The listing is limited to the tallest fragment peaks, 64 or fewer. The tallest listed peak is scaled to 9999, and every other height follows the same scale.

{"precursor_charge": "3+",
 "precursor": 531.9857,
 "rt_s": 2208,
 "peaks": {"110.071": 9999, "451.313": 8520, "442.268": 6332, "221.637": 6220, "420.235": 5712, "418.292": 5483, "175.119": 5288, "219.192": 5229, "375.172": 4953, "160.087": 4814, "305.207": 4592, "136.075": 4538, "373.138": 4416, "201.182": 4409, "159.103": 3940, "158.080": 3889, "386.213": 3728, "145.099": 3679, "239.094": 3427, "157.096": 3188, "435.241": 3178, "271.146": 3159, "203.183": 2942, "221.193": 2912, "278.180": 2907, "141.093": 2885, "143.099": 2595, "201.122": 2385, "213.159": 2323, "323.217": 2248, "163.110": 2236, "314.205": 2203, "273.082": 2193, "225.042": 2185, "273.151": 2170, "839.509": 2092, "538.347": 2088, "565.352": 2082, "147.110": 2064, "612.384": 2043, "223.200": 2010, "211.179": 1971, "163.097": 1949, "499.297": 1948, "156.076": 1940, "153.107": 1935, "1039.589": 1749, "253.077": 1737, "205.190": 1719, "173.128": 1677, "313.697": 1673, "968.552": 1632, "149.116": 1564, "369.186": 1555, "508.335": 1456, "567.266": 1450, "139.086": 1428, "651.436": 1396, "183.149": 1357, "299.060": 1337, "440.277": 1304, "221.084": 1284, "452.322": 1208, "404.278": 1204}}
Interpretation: (itraq8)-HLAEGGLLLPNR
Probability correct: 99%
Elemental formula: C64[13C]7H120N21[15N]O19
Monoisotopic mass: 1592.9305 Da
Precursor error: +3.0 ppm
Cleavages seen: 9 of 11
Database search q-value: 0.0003
Measured neutral mass: 1592.935 Da
Peak assignments:
m/z 175.12: y1
m/z 386.21: y3
m/z 499.30: y4
m/z 612.38: y5
m/z 839.51: y8
m/z 968.55: y9
m/z 1039.59: y10
m/z 442.27: b1
m/z 221.64: b1++
m/z 278.18: b2++
m/z 313.70: b3++
m/z 435.24: b6++
m/z 369.19: y3-NH3
m/z 110.07: Imm-H

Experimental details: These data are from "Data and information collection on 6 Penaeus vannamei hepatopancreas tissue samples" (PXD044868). Sample from Penaeus vannamei. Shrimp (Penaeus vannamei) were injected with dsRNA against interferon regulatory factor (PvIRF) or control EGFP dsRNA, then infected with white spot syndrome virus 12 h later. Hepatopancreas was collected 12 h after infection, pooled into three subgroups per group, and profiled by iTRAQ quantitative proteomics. Sample details: material: hepatopancreas; treatment: white spot syndrome virus infection; time: 12 h post infection. Peptides were generated by digestion with trypsin. Tandem mass spectra were obtained on Q Exactive HF.